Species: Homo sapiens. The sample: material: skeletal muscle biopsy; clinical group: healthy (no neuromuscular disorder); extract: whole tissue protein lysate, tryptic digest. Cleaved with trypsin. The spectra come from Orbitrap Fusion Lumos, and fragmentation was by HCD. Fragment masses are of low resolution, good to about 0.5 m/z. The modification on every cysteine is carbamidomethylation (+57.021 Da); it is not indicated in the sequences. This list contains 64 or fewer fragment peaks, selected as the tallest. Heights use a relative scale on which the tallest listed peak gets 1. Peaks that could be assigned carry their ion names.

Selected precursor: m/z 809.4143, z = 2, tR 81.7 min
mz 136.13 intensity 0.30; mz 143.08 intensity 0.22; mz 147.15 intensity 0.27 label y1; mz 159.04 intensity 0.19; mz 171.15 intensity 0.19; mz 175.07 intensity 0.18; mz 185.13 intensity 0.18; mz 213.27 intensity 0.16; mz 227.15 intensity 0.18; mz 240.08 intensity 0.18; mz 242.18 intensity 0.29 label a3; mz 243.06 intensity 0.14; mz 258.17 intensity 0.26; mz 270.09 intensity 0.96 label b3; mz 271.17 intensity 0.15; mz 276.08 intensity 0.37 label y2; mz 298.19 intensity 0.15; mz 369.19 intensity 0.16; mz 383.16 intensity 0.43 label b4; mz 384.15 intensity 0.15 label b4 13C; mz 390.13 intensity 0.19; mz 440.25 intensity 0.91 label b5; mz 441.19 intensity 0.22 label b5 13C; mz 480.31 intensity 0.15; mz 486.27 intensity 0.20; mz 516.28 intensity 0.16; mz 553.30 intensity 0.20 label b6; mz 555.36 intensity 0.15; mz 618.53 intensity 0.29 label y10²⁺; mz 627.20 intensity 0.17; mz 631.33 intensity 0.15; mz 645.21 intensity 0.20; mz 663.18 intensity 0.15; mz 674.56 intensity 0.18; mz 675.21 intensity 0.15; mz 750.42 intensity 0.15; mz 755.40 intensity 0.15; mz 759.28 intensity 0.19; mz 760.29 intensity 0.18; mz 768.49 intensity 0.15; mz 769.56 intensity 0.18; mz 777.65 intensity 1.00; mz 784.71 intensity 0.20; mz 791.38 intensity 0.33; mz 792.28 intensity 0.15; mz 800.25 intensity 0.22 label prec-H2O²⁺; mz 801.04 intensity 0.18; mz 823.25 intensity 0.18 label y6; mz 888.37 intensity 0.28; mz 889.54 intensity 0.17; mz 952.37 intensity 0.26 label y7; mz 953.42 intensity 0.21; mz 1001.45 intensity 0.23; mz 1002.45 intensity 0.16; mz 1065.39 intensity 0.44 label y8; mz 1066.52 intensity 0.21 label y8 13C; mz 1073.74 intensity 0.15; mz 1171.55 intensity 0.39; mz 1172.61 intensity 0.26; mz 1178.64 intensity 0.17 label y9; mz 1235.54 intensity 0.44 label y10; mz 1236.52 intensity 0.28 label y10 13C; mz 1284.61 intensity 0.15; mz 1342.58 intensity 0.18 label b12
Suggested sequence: [Formyl]-AGLLGLLEEM[Oxidation]RDEK [probable, 90%]
Mods: formylation on the N-terminus and oxidation on M10 | Elemental formula: C68H116N18O25S | Intensity explained: 41% | Cleavages seen: 8 of 13 | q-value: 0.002 | Order not shown by the fragments: A1-L3, E9-D12